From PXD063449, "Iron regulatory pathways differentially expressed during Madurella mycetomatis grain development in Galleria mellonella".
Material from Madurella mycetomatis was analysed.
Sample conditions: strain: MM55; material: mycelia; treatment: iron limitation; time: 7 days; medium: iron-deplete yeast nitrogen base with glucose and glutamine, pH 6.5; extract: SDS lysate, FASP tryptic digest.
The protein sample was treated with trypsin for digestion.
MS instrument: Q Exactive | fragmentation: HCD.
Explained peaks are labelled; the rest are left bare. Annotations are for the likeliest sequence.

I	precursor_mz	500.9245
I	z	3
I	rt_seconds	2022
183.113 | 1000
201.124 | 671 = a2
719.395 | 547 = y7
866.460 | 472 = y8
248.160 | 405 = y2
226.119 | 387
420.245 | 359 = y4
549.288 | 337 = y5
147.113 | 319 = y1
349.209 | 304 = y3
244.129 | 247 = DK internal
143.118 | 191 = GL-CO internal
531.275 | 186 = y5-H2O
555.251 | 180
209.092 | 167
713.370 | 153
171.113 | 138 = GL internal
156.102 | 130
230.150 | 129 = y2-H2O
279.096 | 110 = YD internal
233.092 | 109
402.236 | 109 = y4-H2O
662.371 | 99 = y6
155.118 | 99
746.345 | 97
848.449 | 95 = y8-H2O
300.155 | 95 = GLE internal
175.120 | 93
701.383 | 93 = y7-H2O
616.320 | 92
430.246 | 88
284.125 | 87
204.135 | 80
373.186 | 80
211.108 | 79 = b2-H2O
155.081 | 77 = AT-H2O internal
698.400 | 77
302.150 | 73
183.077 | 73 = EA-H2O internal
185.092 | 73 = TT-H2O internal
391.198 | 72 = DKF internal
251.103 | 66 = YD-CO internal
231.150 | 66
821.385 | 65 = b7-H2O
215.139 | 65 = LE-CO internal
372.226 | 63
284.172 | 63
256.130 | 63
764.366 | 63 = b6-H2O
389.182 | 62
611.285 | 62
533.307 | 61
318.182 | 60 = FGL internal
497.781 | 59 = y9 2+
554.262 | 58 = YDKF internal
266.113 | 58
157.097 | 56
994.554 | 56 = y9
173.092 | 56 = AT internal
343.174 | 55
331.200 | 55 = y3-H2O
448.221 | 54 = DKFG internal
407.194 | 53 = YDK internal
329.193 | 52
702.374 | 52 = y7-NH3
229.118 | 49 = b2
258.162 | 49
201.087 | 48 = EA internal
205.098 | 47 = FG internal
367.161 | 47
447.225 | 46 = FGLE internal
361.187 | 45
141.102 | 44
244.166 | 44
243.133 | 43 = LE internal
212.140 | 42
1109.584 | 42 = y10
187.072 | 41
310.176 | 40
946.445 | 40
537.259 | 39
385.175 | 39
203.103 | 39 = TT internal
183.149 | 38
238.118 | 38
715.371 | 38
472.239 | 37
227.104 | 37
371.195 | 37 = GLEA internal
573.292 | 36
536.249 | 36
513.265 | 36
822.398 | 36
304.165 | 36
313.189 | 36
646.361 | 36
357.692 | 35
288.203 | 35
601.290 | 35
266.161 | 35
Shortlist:
1) EVYDKFGLEATTK - 99%
Theoretical neutral mass: 1499.7508 Da; Mass error: +0.6 ppm; Bond coverage: 11 of 12; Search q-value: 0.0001; Protein's organism: Madurella mycetomatis; Observed mass: 1499.752 Da